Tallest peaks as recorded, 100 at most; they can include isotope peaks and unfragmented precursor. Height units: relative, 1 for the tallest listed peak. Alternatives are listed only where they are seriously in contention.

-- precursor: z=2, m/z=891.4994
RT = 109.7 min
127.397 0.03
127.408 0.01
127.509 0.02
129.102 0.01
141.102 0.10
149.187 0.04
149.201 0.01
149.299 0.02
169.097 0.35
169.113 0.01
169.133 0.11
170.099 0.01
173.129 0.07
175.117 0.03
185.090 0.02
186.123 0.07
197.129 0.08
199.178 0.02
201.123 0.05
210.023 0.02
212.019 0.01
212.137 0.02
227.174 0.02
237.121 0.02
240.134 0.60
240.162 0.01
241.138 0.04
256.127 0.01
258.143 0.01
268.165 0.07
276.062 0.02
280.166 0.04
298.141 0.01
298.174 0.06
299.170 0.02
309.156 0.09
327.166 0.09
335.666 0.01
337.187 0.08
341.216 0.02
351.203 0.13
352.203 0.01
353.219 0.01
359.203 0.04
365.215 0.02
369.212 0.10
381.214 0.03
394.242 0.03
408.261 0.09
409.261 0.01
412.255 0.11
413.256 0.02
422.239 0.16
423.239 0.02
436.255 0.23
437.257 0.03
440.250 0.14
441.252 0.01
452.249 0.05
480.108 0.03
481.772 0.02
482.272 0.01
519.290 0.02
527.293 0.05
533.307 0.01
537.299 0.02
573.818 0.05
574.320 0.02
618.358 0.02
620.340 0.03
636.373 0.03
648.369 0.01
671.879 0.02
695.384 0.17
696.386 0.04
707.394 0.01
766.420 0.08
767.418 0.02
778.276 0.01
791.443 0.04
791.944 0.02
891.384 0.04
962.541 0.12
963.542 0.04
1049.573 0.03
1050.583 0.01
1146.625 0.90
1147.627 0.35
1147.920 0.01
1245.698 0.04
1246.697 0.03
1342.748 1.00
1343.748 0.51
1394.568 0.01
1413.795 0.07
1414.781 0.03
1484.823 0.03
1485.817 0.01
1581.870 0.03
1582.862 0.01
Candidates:
1) SLPAAPVPSPVAPAPAPSR - 0.99
Explained intensity: 88%; Backbone bonds with an ion: 13 of 18; Neutral mass: 1780.984 Da
Marked peaks: 141.102 internal-PA-CO | 169.097 internal-PA | 169.133 internal-PV-CO | 170.099 internal-PA isotope | 173.129 a2+ | 175.117 y1+ | 197.129 internal-PV | 201.123 b2+ | 240.134 internal-PAA | 241.138 internal-PAA isotope | 256.127 internal-APS | 268.165 internal-APV | 280.166 b3-H2O+ | 298.174 b3+ | 337.187 internal-PAAP | 341.216 a4+ | 351.203 b4-H2O+ | 352.203 b4-H2O+ isotope | 353.219 internal-LPAA | 359.203 y3+ | 365.215 internal-APVP | 369.212 b4+ | 381.214 internal-PVPS | 412.255 a5+ | 413.256 a5+ isotope | 422.239 b5-H2O+ | 423.239 b5-H2O+ isotope | 436.255 internal-PAAPV | 437.257 internal-PAAPV isotope | 440.250 b5+ | 441.252 b5+ isotope | 452.249 internal-PSPVA | 481.772 y10++ | 482.272 y10++ isotope | 519.290 b6-H2O+ | 527.293 y5+ | 533.307 internal-PAAPVP | 537.299 b6+ | 573.818 y12++ | 574.320 y12++ isotope | 618.358 b7-H2O+ | 636.373 b7+ | 671.879 y14++ | 695.384 y7+ | 696.386 y7+ isotope | 707.394 y15++ | 766.420 y8+ | 767.418 y8+ isotope | 791.443 y17++ | 791.944 y17++ isotope | 962.541 y10+ | 963.542 y10+ isotope | 1049.573 y11+ | 1050.583 y11+ isotope | 1146.625 y12+ | 1147.627 y12+ isotope | 1245.698 y13+ | 1246.697 y13+ isotope | 1342.748 y14+ | 1343.748 y14+ isotope | 1413.795 y15+ | 1484.823 y16+ | 1485.817 y16+ isotope | 1581.870 y17+ | 1582.862 y17+ isotope

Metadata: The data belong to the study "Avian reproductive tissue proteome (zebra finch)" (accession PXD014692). Sample organism: Taeniopygia guttata. Protease for the digest: trypsin. Instrument = Q Exactive; fragmentation = HCD.